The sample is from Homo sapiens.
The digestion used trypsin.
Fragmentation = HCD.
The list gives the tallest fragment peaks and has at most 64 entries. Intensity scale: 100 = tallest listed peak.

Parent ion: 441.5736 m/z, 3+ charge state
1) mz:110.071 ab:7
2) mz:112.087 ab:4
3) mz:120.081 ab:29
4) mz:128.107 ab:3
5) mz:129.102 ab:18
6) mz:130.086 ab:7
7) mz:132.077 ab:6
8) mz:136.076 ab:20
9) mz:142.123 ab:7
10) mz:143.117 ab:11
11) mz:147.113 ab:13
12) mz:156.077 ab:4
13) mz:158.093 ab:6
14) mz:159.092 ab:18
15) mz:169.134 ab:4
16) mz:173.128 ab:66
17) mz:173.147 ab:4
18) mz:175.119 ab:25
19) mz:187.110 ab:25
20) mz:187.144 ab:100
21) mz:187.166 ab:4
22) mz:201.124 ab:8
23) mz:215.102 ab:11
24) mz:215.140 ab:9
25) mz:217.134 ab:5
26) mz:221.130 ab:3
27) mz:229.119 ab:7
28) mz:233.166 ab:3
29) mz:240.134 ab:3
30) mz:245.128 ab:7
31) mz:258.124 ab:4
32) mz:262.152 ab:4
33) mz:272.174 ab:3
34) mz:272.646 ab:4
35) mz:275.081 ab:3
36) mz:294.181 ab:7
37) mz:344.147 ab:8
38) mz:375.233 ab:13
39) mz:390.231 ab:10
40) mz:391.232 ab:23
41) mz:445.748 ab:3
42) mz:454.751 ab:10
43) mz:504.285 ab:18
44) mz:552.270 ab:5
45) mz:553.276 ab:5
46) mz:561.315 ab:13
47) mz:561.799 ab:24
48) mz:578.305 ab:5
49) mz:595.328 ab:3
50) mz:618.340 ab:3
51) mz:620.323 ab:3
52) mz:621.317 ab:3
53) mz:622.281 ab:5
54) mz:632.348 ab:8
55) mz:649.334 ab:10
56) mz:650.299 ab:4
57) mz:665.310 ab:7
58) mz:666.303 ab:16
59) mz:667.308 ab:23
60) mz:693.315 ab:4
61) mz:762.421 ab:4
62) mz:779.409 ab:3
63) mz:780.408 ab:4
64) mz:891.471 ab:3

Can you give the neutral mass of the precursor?
1321.699 Da, calculated as (m/z − 1.00728) × 3.

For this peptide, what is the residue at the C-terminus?
Arginine (R)

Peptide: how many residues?
Peptide length = 11 residues.

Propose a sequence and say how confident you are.
SLDVEIATYRR
Conf.: 0.99

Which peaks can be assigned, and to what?
175.12 [y1]; 595.33 [y4]; 390.23 [y6++]; 454.75 [y7++]; 504.29 [y8++]; 561.80 [y9++]; 618.34 [y10++]; 201.12 [b2]; 158.09 [y1-NH3]; 578.31 [y4-NH3]; 762.42 [y6-NH3]; 891.47 [y7-NH3]; 445.75 [y7-H2O++]; 173.13 [a2]; 344.15 [internal DVE]; 112.09 [R-NH3 immonium]; 136.08 [Y immonium]

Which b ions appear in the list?
b2.

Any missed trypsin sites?
1, on the C-terminal side of R10.

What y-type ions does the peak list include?
y1, y4, y6, y7, y8, y9 and y10.

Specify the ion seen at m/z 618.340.
m/z: 618.340 | Ion: y10++ | Description: the last 10 residues (LDVEIATYRR), charge 2+